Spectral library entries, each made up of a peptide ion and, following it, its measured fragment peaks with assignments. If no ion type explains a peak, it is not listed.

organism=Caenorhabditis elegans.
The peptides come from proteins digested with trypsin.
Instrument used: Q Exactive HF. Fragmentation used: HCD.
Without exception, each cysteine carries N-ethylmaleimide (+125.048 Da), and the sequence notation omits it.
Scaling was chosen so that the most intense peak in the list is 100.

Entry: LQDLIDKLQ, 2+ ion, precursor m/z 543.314
* peak 84.045 / 5 imm Q-NH3
* peak 84.081 / 6 imm K-NH3
* peak 86.097 / 100 imm L/I
* peak 101.071 / 6 imm Q
* peak 130.050 / 5 y1-NH3
* peak 147.076 / 14 y1
* peak 201.123 / 5 internal DL-CO
* peak 214.155 / 3 a2
* peak 225.123 / 14 b2-NH3
* peak 227.176 / 2 internal LI
* peak 229.118 / 9 internal DL
* peak 242.150 / 28 b2
* peak 244.093 / 8 internal QD
* peak 244.129 / 13 internal DK
* peak 260.160 / 5 y2
* peak 340.150 / 4 b3-NH3
* peak 342.202 / 6 internal DLI
* peak 357.177 / 21 b3
* peak 357.212 / 8 internal IDK
* peak 388.255 / 8 y3
* peak 442.267 / 2 a4
* peak 453.233 / 2 b4-NH3
* peak 457.230 / 3 internal DLID
* peak 470.262 / 5 b4
* peak 470.298 / 7 internal LIDK
* peak 477.766 / 10 y8-H2O(2+)
* peak 503.283 / 19 y4
* peak 616.367 / 13 y5
* peak 729.451 / 6 y6
* peak 809.440 / 2 b7-NH3
* peak 826.469 / 2 b7
* peak 827.455 / 2 y7-NH3
* peak 844.478 / 19 y7
* peak 955.515 / 4 y8-NH3
Probability correct: 99%